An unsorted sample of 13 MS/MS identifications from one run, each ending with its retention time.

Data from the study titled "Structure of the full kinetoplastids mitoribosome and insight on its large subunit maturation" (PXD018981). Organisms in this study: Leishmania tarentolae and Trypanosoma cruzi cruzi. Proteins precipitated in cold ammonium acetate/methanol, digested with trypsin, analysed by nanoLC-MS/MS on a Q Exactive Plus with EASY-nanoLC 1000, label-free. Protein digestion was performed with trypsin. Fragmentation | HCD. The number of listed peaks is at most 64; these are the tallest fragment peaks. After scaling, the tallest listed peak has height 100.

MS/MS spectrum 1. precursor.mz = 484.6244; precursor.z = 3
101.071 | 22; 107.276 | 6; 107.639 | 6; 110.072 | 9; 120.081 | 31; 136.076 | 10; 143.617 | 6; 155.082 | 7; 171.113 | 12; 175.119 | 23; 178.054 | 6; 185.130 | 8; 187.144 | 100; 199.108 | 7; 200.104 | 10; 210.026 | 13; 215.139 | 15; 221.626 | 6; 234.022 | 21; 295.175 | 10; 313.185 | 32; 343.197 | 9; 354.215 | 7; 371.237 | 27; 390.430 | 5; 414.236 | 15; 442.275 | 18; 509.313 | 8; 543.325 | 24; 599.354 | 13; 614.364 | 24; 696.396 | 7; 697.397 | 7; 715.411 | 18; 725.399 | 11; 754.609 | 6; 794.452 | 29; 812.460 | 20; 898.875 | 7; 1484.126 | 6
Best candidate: TIQALLPTATAPVR
Confidence: almost certain
Fragment assignments: 175.119 = y1, 371.237 = y3, 442.275 = y4, 543.325 = y5, 614.364 = y6, 715.411 = y7, 812.460 = y8, 215.139 = b2, 343.197 = b3, 414.236 = b4, 354.215 = y3-17, 697.397 = y7-18, 794.452 = y8-18, 509.313 = b5-18, 187.144 = a2, 171.113 = int. PT-28, 185.130 = int. AL, 199.108 = int. PT, 200.104 = int. QA, 313.185 = int. IQA, 101.071 = immonium Q
Retention time: 105.0 min

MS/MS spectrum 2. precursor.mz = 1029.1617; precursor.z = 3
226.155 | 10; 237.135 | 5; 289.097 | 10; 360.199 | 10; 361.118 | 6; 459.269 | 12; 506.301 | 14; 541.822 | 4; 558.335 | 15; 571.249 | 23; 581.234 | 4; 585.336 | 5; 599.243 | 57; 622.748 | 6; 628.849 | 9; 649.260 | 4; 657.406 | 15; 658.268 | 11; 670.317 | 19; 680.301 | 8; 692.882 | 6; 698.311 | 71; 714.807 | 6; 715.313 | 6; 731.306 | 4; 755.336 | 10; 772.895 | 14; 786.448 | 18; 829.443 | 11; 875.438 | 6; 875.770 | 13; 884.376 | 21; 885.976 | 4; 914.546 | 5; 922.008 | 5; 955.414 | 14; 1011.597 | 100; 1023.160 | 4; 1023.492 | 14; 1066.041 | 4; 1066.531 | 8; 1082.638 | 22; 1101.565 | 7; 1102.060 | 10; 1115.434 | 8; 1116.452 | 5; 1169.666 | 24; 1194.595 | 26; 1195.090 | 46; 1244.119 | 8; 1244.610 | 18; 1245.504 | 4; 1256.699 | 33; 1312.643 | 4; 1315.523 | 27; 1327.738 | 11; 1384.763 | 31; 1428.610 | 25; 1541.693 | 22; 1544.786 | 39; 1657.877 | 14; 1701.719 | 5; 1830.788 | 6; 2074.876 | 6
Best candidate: ASSSEHVGEAC[Carbamidomethyl]EALLC[Carbamidomethyl]GASSAPKEVVVNAR
Confidence: almost certain
Fragment assignments: 360.199 = y3, 459.269 = y4, 558.335 = y5, 657.406 = y6, 786.448 = y7, 914.546 = y8, 1011.597 = y9, 506.301 = y9^2+, 1082.638 = y10, 541.822 = y10^2+, 1169.666 = y11, 585.336 = y11^2+, 1256.699 = y12, 628.849 = y12^2+, 1327.738 = y13, 1384.763 = y14, 692.882 = y14^2+, 1544.786 = y15, 772.895 = y15^2+, 1657.877 = y16, 829.443 = y16^2+, 885.976 = y17^2+, 1066.041 = y20^2+, 1101.565 = y21^2+, 1194.595 = y23^2+, 1244.119 = y24^2+, 1312.643 = y25^2+, 599.243 = b6, 698.311 = b7, 755.336 = b8, 884.376 = b9, 955.414 = b10, 1115.434 = b11, 622.748 = b12^2+, 1315.523 = b13, 658.268 = b13^2+, 1428.610 = b14, 714.807 = b14^2+, 1541.693 = b15, 1701.719 = b16, 2074.876 = b21, 581.234 = b6-18, 680.301 = b7-18, 649.260 = b13-18^2+, 571.249 = a6, 670.317 = a7, 1023.160 = parent-18^3+, 1023.492 = parent-17^3+, 226.155 = int. PK, 237.135 = int. HV, 289.097 = int. C[Carbamidomethyl]GA, 361.118 = int. EAC[Carbamidomethyl], 715.313 = b14^2+ isotope, 1102.060 = y21^2+ isotope, 1195.090 = y23^2+ isotope, 1244.610 = y24^2+ isotope
Retention time: 103.2 min

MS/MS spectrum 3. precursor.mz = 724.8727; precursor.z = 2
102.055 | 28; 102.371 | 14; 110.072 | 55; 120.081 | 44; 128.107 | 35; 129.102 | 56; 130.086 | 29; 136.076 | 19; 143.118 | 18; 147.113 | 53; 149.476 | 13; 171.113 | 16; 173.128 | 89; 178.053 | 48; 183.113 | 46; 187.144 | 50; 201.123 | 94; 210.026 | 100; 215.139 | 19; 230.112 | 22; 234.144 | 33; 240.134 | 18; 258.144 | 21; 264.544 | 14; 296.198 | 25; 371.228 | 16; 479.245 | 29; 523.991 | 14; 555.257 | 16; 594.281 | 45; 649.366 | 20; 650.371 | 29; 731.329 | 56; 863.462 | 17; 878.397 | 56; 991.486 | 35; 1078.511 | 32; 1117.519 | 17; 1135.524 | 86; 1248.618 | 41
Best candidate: VTIGSLFHDTGSSK
Confidence: almost certain
Fragment assignments: 147.113 = y1, 234.144 = y2, 479.245 = y5, 731.329 = y7, 878.397 = y8, 991.486 = y9, 1078.511 = y10, 1135.524 = y11, 1248.618 = y12, 201.123 = b2, 371.228 = b4, 129.102 = y1-18, 130.086 = y1-17, 1117.519 = y11-18, 183.113 = b2-18, 296.198 = b3-18, 173.128 = a2, 143.118 = int. IG-28, 171.113 = int. IG, 187.144 = int. TI-28, 215.139 = int. TI, 240.134 = int. IGS-18, 258.144 = int. IGS, 110.072 = immonium H, 120.081 = immonium F
Retention time: 91.6 min

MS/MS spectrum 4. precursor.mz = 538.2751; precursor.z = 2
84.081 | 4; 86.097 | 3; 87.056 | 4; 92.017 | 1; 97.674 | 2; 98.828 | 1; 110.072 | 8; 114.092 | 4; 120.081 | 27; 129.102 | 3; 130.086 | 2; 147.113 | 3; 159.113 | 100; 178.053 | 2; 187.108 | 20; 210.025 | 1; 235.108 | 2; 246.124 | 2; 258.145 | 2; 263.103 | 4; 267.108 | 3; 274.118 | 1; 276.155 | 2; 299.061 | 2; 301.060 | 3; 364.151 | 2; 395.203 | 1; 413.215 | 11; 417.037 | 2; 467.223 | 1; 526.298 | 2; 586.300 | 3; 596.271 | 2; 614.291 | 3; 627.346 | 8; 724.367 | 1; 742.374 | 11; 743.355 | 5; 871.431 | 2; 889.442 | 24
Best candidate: SVFDTLHEK
Confidence: almost certain
Fragment assignments: 147.113 = y1, 276.155 = y2, 413.215 = y3, 526.298 = y4, 627.346 = y5, 742.374 = y6, 889.442 = y7, 187.108 = b2, 129.102 = y1-18, 130.086 = y1-17, 258.145 = y2-18, 395.203 = y3-18, 724.367 = y6-18, 871.431 = y7-18, 159.113 = a2, 235.108 = int. FD-28, 263.103 = int. FD, 267.108 = int. HE, 364.151 = int. FDT, 467.223 = int. DTLH, 84.081 = immonium K-17, 86.097 = immonium L/I, 110.072 = immonium H, 120.081 = immonium F
Retention time: 68.6 min

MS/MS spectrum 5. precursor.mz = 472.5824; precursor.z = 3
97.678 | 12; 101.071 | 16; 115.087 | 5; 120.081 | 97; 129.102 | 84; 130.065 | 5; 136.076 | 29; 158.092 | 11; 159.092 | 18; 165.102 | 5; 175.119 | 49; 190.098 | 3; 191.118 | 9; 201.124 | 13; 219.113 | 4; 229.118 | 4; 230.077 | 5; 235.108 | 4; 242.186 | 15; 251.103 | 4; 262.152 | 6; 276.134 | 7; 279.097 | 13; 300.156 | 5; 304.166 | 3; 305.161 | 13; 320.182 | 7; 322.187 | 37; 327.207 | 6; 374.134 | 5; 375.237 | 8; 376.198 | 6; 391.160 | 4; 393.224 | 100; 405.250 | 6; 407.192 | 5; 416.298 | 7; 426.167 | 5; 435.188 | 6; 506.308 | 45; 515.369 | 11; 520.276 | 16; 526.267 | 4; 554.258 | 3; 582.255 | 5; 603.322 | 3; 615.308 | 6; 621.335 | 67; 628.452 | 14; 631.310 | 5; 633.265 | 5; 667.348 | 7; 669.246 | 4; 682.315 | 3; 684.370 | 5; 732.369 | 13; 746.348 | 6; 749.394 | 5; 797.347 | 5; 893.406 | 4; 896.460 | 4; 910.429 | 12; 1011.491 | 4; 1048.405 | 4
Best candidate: LKYDFQDLAFR
Confidence: almost certain
Fragment assignments: 175.119 = y1, 322.187 = y2, 393.224 = y3, 506.308 = y4, 621.335 = y5, 749.394 = y6, 896.460 = y7, 1011.491 = y8, 242.186 = b2, 405.250 = b3, 520.276 = b4, 667.348 = b5, 910.429 = b7, 158.092 = y1-17, 305.161 = y2-17, 376.198 = y3-17, 603.322 = y5-18, 732.369 = y6-17, 893.406 = b7-17, 191.118 = int. AF-28, 201.124 = int. DL-28, 219.113 = int. AF, 229.118 = int. DL, 251.103 = int. YD-28, 276.134 = int. FQ, 279.097 = int. YD, 300.156 = int. DLA, 391.160 = int. DFQ, 407.192 = int. KYD, 426.167 = int. YDF, 554.258 = int. KYDF, 101.071 = immonium Q, 120.081 = immonium F, 136.076 = immonium Y
Retention time: 116.4 min

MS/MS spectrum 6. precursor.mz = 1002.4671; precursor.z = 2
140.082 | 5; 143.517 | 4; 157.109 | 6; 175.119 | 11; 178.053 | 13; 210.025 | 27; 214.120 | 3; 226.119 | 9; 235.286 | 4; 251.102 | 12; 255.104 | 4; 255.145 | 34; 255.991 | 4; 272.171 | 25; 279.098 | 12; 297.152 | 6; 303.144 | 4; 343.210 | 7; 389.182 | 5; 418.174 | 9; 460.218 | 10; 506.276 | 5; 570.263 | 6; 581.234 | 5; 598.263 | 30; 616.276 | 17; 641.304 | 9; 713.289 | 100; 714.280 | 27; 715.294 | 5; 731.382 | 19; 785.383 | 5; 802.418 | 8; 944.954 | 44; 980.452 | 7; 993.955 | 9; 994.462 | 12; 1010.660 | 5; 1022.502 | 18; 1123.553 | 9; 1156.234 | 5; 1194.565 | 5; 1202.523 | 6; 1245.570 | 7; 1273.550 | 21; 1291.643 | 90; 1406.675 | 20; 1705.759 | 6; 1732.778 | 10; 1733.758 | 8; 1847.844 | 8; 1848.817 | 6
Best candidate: DYYRDPATGYAPQYAPR
Confidence: almost certain
Fragment assignments: 175.119 = y1, 272.171 = y2, 343.210 = y3, 506.276 = y4, 731.382 = y6, 802.418 = y7, 1022.502 = y9, 1123.553 = y10, 1291.643 = y12, 1406.675 = y13, 944.954 = y16^2+, 279.098 = b2, 598.263 = b4, 713.289 = b5, 1202.523 = b10, 1273.550 = b11, 1732.778 = b15, 157.109 = y1-18, 255.145 = y2-17, 581.234 = b4-17, 251.102 = a2, 993.955 = parent-17^2+, 226.119 = int. PQ, 389.182 = int. PQY, 460.218 = int. YAPQ, 994.462 = parent-17^2+ isotope
Retention time: 90.6 min

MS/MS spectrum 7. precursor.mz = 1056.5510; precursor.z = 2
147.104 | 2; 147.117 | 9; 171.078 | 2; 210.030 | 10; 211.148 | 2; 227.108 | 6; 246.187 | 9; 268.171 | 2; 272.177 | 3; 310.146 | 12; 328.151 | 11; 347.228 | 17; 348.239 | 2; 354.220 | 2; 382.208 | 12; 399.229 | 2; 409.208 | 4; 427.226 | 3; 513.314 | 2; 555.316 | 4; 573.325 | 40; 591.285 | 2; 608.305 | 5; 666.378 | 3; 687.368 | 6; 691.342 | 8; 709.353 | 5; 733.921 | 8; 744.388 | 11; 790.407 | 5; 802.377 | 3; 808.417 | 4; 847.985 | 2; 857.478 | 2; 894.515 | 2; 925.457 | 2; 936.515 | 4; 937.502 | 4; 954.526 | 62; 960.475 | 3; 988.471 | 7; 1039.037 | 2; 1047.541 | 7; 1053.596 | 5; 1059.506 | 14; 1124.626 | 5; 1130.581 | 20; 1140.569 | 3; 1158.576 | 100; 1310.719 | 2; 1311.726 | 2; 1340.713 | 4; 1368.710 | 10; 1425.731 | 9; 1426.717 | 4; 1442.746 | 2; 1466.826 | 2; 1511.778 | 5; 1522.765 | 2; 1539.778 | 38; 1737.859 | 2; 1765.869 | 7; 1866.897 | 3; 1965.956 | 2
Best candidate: GGSSELDRSVAVPLGNPETVK
Confidence: almost certain
Fragment assignments: 347.228 = y3, 573.325 = y5, 687.368 = y6, 744.388 = y7, 857.478 = y8, 954.526 = y9, 1053.596 = y10, 1124.626 = y11, 1310.719 = y13, 1466.826 = y14, 733.921 = y14^2+, 847.985 = y16^2+, 802.377 = b8, 988.471 = b10, 1059.506 = b11, 1158.576 = b12, 1368.710 = b14, 1425.731 = b15, 1539.778 = b16, 1765.869 = b18, 555.316 = y5-18, 936.515 = y9-18, 937.502 = y9-17, 1140.569 = b12-18, 1522.765 = b16-17, 925.457 = b19-17^2+, 960.475 = a10, 1130.581 = a12, 1340.713 = a14, 1511.778 = a16, 1047.541 = parent-18^2+, 328.151 = int. PET, 382.208 = int. PLGN, 608.305 = int. PLGNPE, 1311.726 = y13 isotope
Retention time: 89.5 min

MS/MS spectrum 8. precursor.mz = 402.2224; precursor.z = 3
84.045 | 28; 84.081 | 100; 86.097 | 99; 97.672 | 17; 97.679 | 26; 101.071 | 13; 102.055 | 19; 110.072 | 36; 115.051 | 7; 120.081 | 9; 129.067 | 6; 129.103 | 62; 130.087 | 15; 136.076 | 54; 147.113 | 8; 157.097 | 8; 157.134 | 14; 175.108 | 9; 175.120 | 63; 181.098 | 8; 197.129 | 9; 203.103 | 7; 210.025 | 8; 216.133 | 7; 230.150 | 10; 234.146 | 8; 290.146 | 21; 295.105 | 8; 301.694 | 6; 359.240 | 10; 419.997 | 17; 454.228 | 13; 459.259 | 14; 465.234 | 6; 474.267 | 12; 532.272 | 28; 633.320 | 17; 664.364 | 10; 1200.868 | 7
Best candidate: TTKQITEIDR
Confidence: almost certain
Fragment assignments: 175.120 = y1, 290.146 = y2, 532.272 = y4, 633.320 = y5, 203.103 = b2, 459.259 = b4, 157.097 = b3-18^2+, 175.108 = a2, 84.045 = immonium E-18, 84.081 = immonium K-17, 86.097 = immonium L/I, 101.071 = immonium Q, 102.055 = immonium E
Retention time: 36.4 min

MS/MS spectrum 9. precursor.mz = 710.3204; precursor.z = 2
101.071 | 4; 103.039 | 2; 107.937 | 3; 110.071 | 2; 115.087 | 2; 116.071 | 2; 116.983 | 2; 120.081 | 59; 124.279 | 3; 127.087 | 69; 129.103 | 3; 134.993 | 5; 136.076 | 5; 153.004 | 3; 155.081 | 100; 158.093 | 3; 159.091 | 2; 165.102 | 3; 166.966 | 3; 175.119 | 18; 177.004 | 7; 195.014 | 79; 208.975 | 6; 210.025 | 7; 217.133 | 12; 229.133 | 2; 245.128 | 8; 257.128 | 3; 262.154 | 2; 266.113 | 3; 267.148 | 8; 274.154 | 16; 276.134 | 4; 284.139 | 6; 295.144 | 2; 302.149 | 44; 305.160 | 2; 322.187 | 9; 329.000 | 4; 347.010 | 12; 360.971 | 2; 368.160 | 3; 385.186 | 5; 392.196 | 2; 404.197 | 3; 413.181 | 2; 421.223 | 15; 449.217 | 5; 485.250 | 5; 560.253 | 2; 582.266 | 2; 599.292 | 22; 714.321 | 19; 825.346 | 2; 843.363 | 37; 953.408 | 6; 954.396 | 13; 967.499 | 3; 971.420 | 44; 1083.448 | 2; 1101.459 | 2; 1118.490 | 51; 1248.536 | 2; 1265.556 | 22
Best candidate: GPFFQEDNYFR
Confidence: almost certain
Fragment assignments: 175.119 = y1, 322.187 = y2, 485.250 = y3, 599.292 = y4, 714.321 = y5, 843.363 = y6, 971.420 = y7, 1118.490 = y8, 1265.556 = y9, 155.081 = b2, 302.149 = b3, 449.217 = b4, 158.093 = y1-17, 305.160 = y2-17, 582.266 = y4-17, 825.346 = y6-18, 413.181 = y6-18^2+, 953.408 = y7-18, 954.396 = y7-17, 1101.459 = y8-17, 1248.536 = y9-17, 284.139 = b3-18, 560.253 = b5-17, 127.087 = a2, 274.154 = a3, 421.223 = a4, 217.133 = int. PF-28, 245.128 = int. PF, 267.148 = int. FF-28, 276.134 = int. FQ, 295.144 = int. FF, 392.196 = int. PFF, 101.071 = immonium Q, 120.081 = immonium F, 136.076 = immonium Y
Retention time: 120.8 min

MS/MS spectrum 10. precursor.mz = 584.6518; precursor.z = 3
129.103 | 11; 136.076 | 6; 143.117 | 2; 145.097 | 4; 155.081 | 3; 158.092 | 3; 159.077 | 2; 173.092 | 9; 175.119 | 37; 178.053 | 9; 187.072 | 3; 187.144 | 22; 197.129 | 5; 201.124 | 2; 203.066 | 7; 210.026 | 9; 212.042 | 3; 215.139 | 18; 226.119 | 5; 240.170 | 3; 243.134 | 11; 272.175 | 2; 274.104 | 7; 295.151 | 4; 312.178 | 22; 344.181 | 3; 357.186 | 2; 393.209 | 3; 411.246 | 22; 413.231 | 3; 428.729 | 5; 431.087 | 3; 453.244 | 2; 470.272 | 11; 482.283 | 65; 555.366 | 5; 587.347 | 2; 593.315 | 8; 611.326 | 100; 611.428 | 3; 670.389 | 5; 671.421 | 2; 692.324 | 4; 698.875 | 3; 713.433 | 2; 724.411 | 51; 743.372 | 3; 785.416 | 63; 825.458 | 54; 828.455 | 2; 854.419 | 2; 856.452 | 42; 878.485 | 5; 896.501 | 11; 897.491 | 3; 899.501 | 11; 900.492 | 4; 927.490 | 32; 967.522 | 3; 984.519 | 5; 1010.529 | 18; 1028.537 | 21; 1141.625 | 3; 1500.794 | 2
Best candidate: ARELLSDAATLEAVHR
Confidence: almost certain
Fragment assignments: 175.119 = y1, 312.178 = y2, 411.246 = y3, 482.283 = y4, 611.326 = y5, 724.411 = y6, 825.458 = y7, 413.231 = y7^2+, 896.501 = y8, 357.186 = b3, 470.272 = b4, 670.389 = b6, 785.416 = b7, 393.209 = b7^2+, 856.452 = b8, 428.729 = b8^2+, 927.490 = b9, 1028.537 = b10, 1141.625 = b11, 158.092 = y1-17, 295.151 = y2-17, 593.315 = y5-18, 878.485 = y8-18, 453.244 = b4-17, 1010.529 = b10-18, 828.455 = a8, 899.501 = a9, 145.097 = int. AT-28, 155.081 = int. AT-18, 159.077 = int. DA-28, 173.092 = int. AT, 187.072 = int. DA, 187.144 = int. TL-28, 197.129 = int. TL-18, 201.124 = int. LS, 203.066 = int. SD, 215.139 = int. TL, 243.134 = int. EL, 274.104 = int. SDA, 344.181 = int. TLE
Retention time: 87.4 min

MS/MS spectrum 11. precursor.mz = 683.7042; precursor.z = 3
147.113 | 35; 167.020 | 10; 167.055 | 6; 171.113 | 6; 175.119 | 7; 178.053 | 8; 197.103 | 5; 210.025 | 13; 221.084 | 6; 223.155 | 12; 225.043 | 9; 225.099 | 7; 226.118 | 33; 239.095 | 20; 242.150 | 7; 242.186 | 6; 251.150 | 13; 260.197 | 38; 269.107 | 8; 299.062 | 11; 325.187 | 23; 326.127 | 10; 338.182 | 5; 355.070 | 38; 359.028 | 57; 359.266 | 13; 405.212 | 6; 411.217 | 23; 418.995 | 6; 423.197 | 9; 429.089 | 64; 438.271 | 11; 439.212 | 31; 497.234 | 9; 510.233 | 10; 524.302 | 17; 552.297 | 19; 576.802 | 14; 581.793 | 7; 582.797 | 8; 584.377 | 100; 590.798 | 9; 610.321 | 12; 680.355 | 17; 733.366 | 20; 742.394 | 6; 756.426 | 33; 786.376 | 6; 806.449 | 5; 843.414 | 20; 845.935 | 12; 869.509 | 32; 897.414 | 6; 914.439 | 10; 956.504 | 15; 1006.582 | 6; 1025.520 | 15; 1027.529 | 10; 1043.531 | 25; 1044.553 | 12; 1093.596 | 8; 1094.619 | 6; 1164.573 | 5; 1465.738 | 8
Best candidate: LGMHIQYLSHLGDPQVLK
Confidence: almost certain
Fragment assignments: 147.113 = y1, 260.197 = y2, 359.266 = y3, 584.377 = y5, 756.426 = y7, 869.509 = y8, 1093.596 = y10, 171.113 = b2, 439.212 = b4, 552.297 = b5, 680.355 = b6, 843.414 = b7, 956.504 = b8, 1043.531 = b9, 590.798 = b10^2+, 1465.738 = b13, 733.366 = b13^2+, 242.186 = y2-18, 1025.520 = b9-18, 581.793 = b10-18^2+, 411.217 = a4, 524.302 = a5, 197.103 = int. SH-28, 223.155 = int. HI-28, 225.099 = int. SH, 226.118 = int. PQ, 242.150 = int. IQ, 251.150 = int. HI, 269.107 = int. MH, 325.187 = int. PQV, 326.127 = int. GMH, 338.182 = int. LSH, 405.212 = int. IQY, 423.197 = int. HLGD, 438.271 = int. PQVL
Retention time: 116.4 min

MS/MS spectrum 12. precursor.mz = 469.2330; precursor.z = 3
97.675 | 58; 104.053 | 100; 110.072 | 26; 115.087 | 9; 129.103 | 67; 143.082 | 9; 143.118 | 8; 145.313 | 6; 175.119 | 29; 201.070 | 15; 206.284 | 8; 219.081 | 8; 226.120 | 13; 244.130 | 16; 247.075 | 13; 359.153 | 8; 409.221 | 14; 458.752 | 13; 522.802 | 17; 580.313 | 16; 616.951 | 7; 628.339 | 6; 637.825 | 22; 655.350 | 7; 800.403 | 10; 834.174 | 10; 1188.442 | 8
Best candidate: MDDKVASEAQRR
Confidence: almost certain
Fragment assignments: 175.119 = y1, 409.221 = y7^2+, 458.752 = y8^2+, 522.802 = y9^2+, 580.313 = y10^2+, 637.825 = y11^2+, 247.075 = b2, 800.403 = y7-17, 219.081 = a2, 244.130 = int. DK, 104.053 = immonium M
Retention time: 31.0 min

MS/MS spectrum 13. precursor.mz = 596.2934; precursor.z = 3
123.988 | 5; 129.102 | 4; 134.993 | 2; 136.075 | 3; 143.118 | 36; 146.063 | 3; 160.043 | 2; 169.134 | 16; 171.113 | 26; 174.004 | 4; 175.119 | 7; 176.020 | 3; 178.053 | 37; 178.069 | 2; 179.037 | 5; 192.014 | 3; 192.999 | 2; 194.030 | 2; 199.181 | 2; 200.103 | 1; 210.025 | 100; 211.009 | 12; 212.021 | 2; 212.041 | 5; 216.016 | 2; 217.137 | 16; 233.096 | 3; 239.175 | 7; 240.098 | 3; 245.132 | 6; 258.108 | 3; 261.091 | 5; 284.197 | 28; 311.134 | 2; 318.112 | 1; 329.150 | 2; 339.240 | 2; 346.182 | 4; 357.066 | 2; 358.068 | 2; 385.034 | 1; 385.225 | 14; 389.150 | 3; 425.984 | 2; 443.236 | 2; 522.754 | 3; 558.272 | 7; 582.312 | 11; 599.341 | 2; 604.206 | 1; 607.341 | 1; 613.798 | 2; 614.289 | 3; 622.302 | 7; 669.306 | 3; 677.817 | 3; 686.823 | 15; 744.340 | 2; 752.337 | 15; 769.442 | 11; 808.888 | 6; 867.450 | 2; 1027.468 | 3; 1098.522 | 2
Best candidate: GLLMEQAC[Carbamidomethyl]DGIPRGNR
Confidence: almost certain
Fragment assignments: 175.119 = y1, 346.182 = y3, 599.341 = y5, 769.442 = y7, 385.225 = y7^2+, 522.754 = y9^2+, 558.272 = y10^2+, 622.302 = y11^2+, 686.823 = y12^2+, 752.337 = y13^2+, 808.888 = y14^2+, 171.113 = b2, 284.197 = b3, 582.312 = y5-17, 867.450 = y8-17, 1027.468 = y9-17, 677.817 = y12-18^2+, 143.118 = a2, 200.103 = int. QA, 217.137 = int. LM-28, 233.096 = int. ME-28, 240.098 = int. EQ-18, 245.132 = int. LM, 258.108 = int. EQ, 261.091 = int. ME, 389.150 = int. MEQ
Retention time: 87.3 min